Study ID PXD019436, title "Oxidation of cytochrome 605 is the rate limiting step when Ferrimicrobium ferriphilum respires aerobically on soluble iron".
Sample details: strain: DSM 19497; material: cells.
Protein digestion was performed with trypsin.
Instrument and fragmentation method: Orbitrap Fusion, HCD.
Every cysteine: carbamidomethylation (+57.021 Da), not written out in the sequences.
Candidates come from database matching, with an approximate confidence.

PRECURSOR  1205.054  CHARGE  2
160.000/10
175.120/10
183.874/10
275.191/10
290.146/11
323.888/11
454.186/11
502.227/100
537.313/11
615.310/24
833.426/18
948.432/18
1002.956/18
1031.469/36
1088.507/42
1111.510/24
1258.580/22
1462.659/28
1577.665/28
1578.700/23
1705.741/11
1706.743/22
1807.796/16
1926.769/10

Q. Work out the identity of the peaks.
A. 175.120 y1 | 290.146 y2 | 502.227 y4 | 615.310 y5 | 833.426 y7 | 948.432 y8 | 1111.510 y9 | 1258.580 y10 | 1462.659 y12 | 1705.741 y14 | 1002.956 y17++ | 1031.469 y18++ | 1706.743 b15-NH3

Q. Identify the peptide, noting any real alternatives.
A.
1. YAIGPTTQDGFFYDFALPDDR, probability 0.99

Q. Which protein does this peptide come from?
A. Threonine--tRNA ligase (thrZ, A0A0D8FXE8), residues 87 to 107.